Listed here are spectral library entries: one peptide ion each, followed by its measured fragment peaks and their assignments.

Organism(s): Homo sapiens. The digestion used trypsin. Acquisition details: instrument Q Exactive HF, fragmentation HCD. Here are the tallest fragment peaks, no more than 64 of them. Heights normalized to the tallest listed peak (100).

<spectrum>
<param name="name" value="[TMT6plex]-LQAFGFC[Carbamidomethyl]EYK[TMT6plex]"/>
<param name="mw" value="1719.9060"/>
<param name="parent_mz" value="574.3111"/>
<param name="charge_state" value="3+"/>
<mz>110.072 116.017 120.081 133.043 136.076 143.082 159.092 165.102 173.150 176.160 177.102 185.056 186.153 188.160 195.088 199.071 230.170 230.177 262.086 290.081 308.172 315.259 339.200 343.254 359.249 367.229 376.276 377.239 384.297 414.291 439.258 443.318 471.313 473.329 480.313 489.360 501.324 514.355 524.307 530.350 539.339 542.350 556.366 560.397 581.329 650.371 661.424 668.382 689.418 691.438 695.405 696.355 746.440 749.359 765.377 778.469 783.388 826.430 828.412 854.425 865.514 893.508 925.462 994.483</mz>
<intensity>10.8 2.4 75.1 13.1 11.7 3.0 4.1 2.8 3.1 2.6 5.0 2.3 2.6 2.7 2.3 3.2 44.9 5.3 4.1 3.5 2.3 7.2 2.5 15.0 2.8 4.4 100.0 4.2 2.6 4.6 3.2 2.4 26.5 11.3 2.3 15.1 2.4 8.0 3.5 10.4 27.9 29.4 9.4 14.0 3.7 5.3 6.9 11.3 17.7 3.4 2.4 13.5 32.0 2.6 8.8 2.2 11.4 2.8 6.8 8.7 6.3 3.4 4.4 5.9</intensity>
<ion>"" "" "immonium F" "immonium C(cam)" "immonium Y" "" "" "" "" "" "" "" "" "" "" "" "tag ion" "" "internal C[Carbamidomethyl]E-CO" "internal C[Carbamidomethyl]E" "" "a(1)" "" "b(1)" "y(1)-NH3" "" "y(1)" "" "" "" "" "a(2)" "b(2)" "" "" "" "" "a(3)" "" "" "y(2)" "b(3)" "" "" "" "y(3)-H2O" "a(4)" "y(3)" "b(4)" "" "" "" "b(5)" "" "" "" "" "" "y(4)" "" "a(6)" "b(6)" "" ""</ion>
</spectrum>
Chance of being right: 99%

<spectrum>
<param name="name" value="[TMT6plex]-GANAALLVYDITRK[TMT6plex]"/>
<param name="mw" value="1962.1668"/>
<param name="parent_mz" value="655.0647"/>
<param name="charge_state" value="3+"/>
<mz>110.072 120.081 136.076 143.118 155.082 159.092 171.113 173.150 175.119 185.128 186.087 186.153 188.160 201.123 230.170 230.177 287.192 291.681 305.679 329.238 330.233 331.125 343.253 358.229 362.222 373.758 376.276 384.297 389.250 412.745 469.767 472.272 489.360 515.315 518.276 527.280 543.309 569.825 581.296 582.357 583.823 602.444 610.351 614.346 616.399 659.384 689.475 723.436 727.430 729.482 746.508 758.452 803.461 840.514 844.509 903.027 903.529 1007.574 1024.600 1053.551 1123.666 1217.675 1236.751 1349.837</mz>
<intensity>62.4 30.3 34.2 5.5 5.0 9.7 5.3 5.1 10.8 6.4 5.1 6.0 7.6 5.0 100.0 23.2 10.1 9.6 16.6 6.9 7.6 11.5 7.5 5.9 5.4 15.0 80.7 13.9 6.8 12.8 5.2 15.0 32.9 7.0 9.5 75.4 23.1 9.1 11.8 6.2 6.4 11.3 25.4 49.5 7.7 8.1 9.3 12.4 38.8 8.1 9.4 6.5 7.0 17.3 6.3 5.5 10.2 5.6 9.8 8.0 9.4 4.9 7.2 5.0</intensity>
<ion>"" "" "immonium Y" "" "" "" "" "" "" "" "" "" "" "" "tag ion" "" "b(1)" "" "" "" "a(2)" "" "" "b(2)" "" "y(4)++" "y(1)" "" "" "" "" "b(3)" "" "a(4)" "" "" "b(4)" "" "" "" "" "" "" "b(5)" "y(3)-NH3" "" "" "" "b(6)" "y(4)-NH3" "y(4)" "" "" "b(7)" "y(5)-NH3" "" "" "y(6)-NH3" "y(6)" "" "y(7)" "b(10)" "y(8)" "y(9)"</ion>
</spectrum>
Chance of being right: 99%

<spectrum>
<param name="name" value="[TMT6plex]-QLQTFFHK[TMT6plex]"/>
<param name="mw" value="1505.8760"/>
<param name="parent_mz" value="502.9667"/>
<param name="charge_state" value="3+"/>
<mz>110.072 120.081 156.077 166.061 167.081 173.150 175.119 176.160 186.153 188.160 208.095 208.102 213.087 221.128 230.170 230.176 242.150 248.166 248.181 248.187 257.140 257.171 268.108 285.135 330.234 331.254 341.708 357.225 358.229 376.276 384.296 386.260 432.245 443.318 454.286 471.313 473.328 487.307 488.340 501.265 512.331 513.335 519.276 571.377 572.359 599.372 602.355 604.365 614.351 632.360 656.393 656.426 660.403 672.424 682.409 689.388 700.419 807.471 819.493 829.477 846.526 847.486 908.521 966.560</mz>
<intensity>59.6 100.0 6.7 3.4 3.8 2.9 2.1 2.9 2.2 3.2 4.9 7.5 2.2 2.7 66.7 10.3 1.9 3.9 9.4 2.5 2.1 28.3 2.1 6.2 11.3 2.0 2.6 2.2 55.3 72.9 4.6 2.5 2.6 6.3 2.1 41.9 3.7 2.1 13.5 2.0 2.5 34.4 5.5 6.0 2.0 34.2 2.0 2.6 2.0 5.1 6.7 2.0 12.0 8.6 14.7 2.3 23.2 3.6 6.6 2.3 6.6 4.7 2.1 1.9</intensity>
<ion>"immonium H" "immonium F" "" "" "" "" "" "" "" "" "" "" "" "" "tag ion" "" "internal LQ" "" "" "" "internal FH-CO" "y(2)++" "" "internal FH" "a(1)" "" "" "" "b(1)" "y(1)" "" "" "" "a(2)" "b(2)-NH3" "b(2)" "" "" "" "" "" "y(2)" "" "a(3)" "" "b(3)" "" "" "" "" "" "" "y(3)" "a(4)" "b(4)-H2O" "" "b(4)" "y(4)" "a(5)" "b(5)-H2O" "" "b(5)" "y(5)" ""</ion>
</spectrum>
Chance of being right: 95%

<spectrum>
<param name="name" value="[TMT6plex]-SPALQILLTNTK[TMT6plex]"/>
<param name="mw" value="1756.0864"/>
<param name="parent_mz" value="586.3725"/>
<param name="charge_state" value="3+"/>
<mz>110.072 120.081 133.043 136.076 169.097 188.160 197.129 199.181 227.175 230.170 230.177 242.150 248.181 289.208 297.168 299.692 317.202 343.253 363.721 376.276 384.296 410.241 433.297 442.323 457.297 459.312 477.324 485.292 490.330 497.380 568.418 570.382 573.363 574.340 591.367 593.328 598.377 604.372 615.403 642.385 660.395 663.410 669.465 674.404 675.387 691.404 692.417 698.440 725.430 726.435 788.470 795.464 805.448 805.498 810.477 811.526 823.459 838.472 839.518 918.583 922.527 951.559 952.604 993.563</mz>
<intensity>25.5 12.0 4.7 25.5 2.8 2.9 3.1 5.3 3.5 45.7 9.7 5.5 7.5 3.0 3.2 10.9 12.6 7.7 6.4 29.5 6.3 4.0 25.5 11.1 5.4 4.3 19.3 65.6 3.1 4.7 5.3 8.4 9.8 5.9 17.7 23.4 45.8 4.7 6.3 17.0 22.9 2.9 4.9 4.0 6.7 10.3 23.6 9.9 3.8 100.0 2.8 6.2 7.4 11.5 5.8 3.1 30.0 7.2 19.3 3.3 9.4 3.6 4.2 4.3</intensity>
<ion>"" "" "" "" "internal PA" "" "" "internal IL-CO" "internal IL" "tag ion" "" "internal LQ" "" "a(1)" "" "" "b(1)" "" "" "y(1)" "" "internal PALQ" "" "" "a(3)" "y(2)-H2O" "y(2)" "b(3)" "" "" "" "a(4)" "" "y(3)-NH3" "y(3)" "" "b(4)" "" "" "" "" "" "" "y(4)-H2O" "y(4)-NH3" "" "y(4)" "a(5)" "" "b(5)" "y(5)-NH3" "" "" "y(5)" "" "a(6)" "" "" "b(6)" "y(6)" "" "" "b(7)" ""</ion>
</spectrum>
Chance of being right: 99%